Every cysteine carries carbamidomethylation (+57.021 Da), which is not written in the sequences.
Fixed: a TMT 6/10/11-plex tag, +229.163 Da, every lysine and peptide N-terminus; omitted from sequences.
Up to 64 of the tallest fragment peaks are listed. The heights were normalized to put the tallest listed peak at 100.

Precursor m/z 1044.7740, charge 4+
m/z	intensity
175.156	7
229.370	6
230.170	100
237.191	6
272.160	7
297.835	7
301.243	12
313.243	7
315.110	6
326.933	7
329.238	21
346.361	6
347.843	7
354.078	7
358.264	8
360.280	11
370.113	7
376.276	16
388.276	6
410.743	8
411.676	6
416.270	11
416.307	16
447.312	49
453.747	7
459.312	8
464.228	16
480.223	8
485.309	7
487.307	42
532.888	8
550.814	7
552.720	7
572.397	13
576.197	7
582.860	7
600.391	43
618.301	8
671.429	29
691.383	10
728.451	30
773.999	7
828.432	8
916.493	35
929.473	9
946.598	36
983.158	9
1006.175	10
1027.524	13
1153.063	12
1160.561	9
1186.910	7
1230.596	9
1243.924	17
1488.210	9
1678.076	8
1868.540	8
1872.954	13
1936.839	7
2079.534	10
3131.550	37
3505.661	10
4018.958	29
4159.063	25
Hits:
1. VSALAGPSSDDENEEESKPEKEDEPQEDAK, probable
Calculated monoisotopic mass: 4175.0689 Da
Precursor mass error: -0.5 ppm
Source protein: E3 ubiquitin-protein ligase HECTD1 (Hectd1, Q69ZR2)
Residues: 625-654
Precursor neutral mass: 4175.067 Da
Residues the ladder does not order: P7-D11, E12-K18, P19-E22, P25-Q26, E27-D28
Fragment matches: 230.17 (intact tag), 447.31 (y2), 600.39 (b4), 487.31 (b3), 3131.55 (b23), 916.49 (y6), 728.45 (b6), 671.43 (b5), 329.24 (b1), 1243.92 (b28 3+), 376.28 (y1), 1027.52 (y7-H2O), 572.40 (a4), 1872.95 (y12), 301.24 (a1), 416.27 (b2), 3505.66 (y25), 1006.18 (b22 3+), 691.38 (y4), 1160.56 (y8), 983.16 (y19 3+), 1230.60 (y27 3+), 828.43 (internal PEKED), 358.26 (y1-H2O), 459.31 (a3), 272.16 (internal SAL), 388.28 (a2)

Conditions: Source species: Mus musculus. Organ cryosections UV-crosslinked (254 nm) or not, lysed, poly(A) RNPs captured on LNA2.T beads and RNase-eluted; SP3 digestion, TMT10plex labelling, high-pH fractionation; nano-LC C18 on Orbitrap Fusion Lumos, positive DDA. Sample details: strain: C57BL/6J; genotype: wild type. Proteins were subjected to digestion with trypsin. The instrument in this experiment was Orbitrap Fusion Lumos.